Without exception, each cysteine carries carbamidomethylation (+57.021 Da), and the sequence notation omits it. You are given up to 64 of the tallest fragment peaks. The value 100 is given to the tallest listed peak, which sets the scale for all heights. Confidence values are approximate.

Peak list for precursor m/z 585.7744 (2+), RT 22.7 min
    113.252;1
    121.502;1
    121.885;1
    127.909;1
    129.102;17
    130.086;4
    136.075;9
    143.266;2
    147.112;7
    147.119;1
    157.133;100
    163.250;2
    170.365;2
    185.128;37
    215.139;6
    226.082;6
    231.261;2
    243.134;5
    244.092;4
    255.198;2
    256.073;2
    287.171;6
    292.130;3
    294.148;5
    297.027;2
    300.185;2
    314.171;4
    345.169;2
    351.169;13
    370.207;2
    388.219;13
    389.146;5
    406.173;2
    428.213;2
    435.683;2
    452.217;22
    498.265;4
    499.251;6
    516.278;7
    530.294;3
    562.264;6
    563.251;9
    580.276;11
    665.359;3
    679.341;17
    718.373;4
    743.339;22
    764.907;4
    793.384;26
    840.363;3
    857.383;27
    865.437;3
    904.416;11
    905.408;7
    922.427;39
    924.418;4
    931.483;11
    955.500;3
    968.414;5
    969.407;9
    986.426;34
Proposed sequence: ALENYQTGM(ox)K
Probability: 99%
Calculated monoisotopic mass: 1169.5387 Da
Error: -3.8 ppm
From protein: Response regulator receiver protein (Fjoh_1291, A5FKE6)
Residues: 127-136
Order taken from the database: A1-L2
Fragment assignments:
a2 157.133
y8-CH4SO 922.427
b2 185.128
y8 986.426
y7 857.383
y7-CH4SO 793.384
y6 743.339
y4 452.217
y1-H2O 129.102
y6-CH4SO 679.341
y4-CH4SO 388.219
y3 351.169
y5 580.276
y8-NH3 969.407
y5-NH3 563.251
immonium Y 136.075
y5-CH4SO 516.278
y1 147.112
int. LE-CO 215.139
int. EN-H2O 226.082
y3-CH4SO 287.171
y5-H2O 562.264
y2 294.148
y8-H2O 968.414
int. LE 243.134
int. EN 244.092
b3 314.171
y1-NH3 130.086
y7-NH3 840.363
int. YQ 292.130
b4 428.213
int. NYQ 406.173

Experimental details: The sample derives from Flavobacterium johnsoniae UW101. Peptides were produced with trypsin as the protease. Instrument of acquisition: Orbitrap Fusion Lumos.